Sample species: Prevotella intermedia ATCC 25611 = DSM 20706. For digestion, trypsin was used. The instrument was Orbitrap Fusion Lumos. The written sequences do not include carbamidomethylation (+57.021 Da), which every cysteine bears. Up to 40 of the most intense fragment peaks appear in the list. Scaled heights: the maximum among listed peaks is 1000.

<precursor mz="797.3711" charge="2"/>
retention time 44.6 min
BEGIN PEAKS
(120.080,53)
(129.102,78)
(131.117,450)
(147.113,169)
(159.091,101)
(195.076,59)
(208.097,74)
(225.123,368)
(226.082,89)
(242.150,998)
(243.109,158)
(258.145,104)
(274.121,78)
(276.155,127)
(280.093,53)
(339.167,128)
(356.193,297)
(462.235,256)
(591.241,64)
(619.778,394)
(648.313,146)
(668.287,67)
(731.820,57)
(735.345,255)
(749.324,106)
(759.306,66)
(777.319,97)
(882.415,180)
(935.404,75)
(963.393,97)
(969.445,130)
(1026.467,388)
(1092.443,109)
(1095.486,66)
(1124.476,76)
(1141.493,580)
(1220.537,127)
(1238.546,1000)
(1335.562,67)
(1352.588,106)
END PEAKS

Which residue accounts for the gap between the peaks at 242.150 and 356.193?
For a gap of 114.043, the match is asparagine (N), with residue mass 114.043.

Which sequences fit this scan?
LQNPN[+0.9840]GSFSWWEK
Certainty: 99%

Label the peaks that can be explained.
* 120.08 = immonium F
* 129.10 = y1-18
* 147.11 = y1
* 159.09 = immonium W
* 225.12 = b2-17
* 242.15 = b2
* 243.11 = int QN
* 258.15 = y2-18
* 274.12 = int SW
* 276.16 = y2
* 339.17 = b3-17
* 356.19 = b3
* 462.24 = y3
* 591.24 = int PN[+0.9840]GSFS
* 619.78 = y10(2+)
* 648.31 = y4
* 668.29 = y11-17(2+)
* 731.82 = y12-18(2+)
* 735.35 = y5
* 882.42 = y6
* 969.45 = y7
* 1026.47 = y8
* 1124.48 = y9-17
* 1141.49 = y9
* 1220.54 = y10-18
* 1238.55 = y10
* 1335.56 = y11-17
* 1352.59 = y11

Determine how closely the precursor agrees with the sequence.
The computed m/z is 797.3703; the error is therefore +1.1 ppm.

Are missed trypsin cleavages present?
No site was missed.